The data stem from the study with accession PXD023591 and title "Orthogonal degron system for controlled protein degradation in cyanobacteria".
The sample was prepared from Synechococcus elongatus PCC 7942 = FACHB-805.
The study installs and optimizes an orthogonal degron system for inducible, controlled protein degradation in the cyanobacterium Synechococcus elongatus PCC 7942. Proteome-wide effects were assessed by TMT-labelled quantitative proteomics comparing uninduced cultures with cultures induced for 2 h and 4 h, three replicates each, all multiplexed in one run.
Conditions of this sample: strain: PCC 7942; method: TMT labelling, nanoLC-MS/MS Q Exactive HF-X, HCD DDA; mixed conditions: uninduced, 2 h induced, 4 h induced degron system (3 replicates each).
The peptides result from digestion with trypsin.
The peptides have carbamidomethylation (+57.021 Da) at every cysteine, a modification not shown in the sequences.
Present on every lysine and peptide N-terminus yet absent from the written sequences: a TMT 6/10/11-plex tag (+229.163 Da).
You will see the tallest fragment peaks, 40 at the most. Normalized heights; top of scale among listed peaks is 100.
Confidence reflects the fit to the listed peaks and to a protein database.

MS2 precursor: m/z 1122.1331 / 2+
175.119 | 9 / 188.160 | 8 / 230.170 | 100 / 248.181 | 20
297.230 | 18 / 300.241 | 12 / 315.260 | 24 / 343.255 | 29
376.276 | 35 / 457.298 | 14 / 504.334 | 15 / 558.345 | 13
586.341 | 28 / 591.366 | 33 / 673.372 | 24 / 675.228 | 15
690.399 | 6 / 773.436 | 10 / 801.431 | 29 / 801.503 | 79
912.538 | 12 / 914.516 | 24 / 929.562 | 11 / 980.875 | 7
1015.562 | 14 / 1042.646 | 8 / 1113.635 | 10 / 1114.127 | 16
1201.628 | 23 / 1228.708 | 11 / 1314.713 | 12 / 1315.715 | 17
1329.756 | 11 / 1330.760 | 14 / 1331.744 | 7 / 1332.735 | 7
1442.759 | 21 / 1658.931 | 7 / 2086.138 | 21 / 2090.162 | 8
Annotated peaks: 230.170 = cleaved tag; 315.260 = a1; 343.255 = b1; 376.276 = y1; 457.298 = b2; 504.334 = y2; 558.345 = a3; 586.341 = b3; 591.366 = y3; 673.372 = b4; 773.436 = a5; 801.431 = b5; 801.503 = y5; 912.538 = y6-17; 914.516 = b6; 929.562 = y6; 1015.562 = b7; 1042.646 = y7; 1201.628 = b9; 1228.708 = y9; 1314.713 = b10; 1315.715 = b10 iso1; 1329.756 = y10; 1330.760 = y10 iso1; 1442.759 = b11
Call: INESQLTGELQPLSQK
How sure: confident
Alternative assignments: none found
Formula: C92[13C]8H169N23[15N]2O32
Calculated monoisotopic mass: 2242.2575 Da
Backbone bonds with an ion: 13 of 15
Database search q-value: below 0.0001
Neutral mass: 2242.252 Da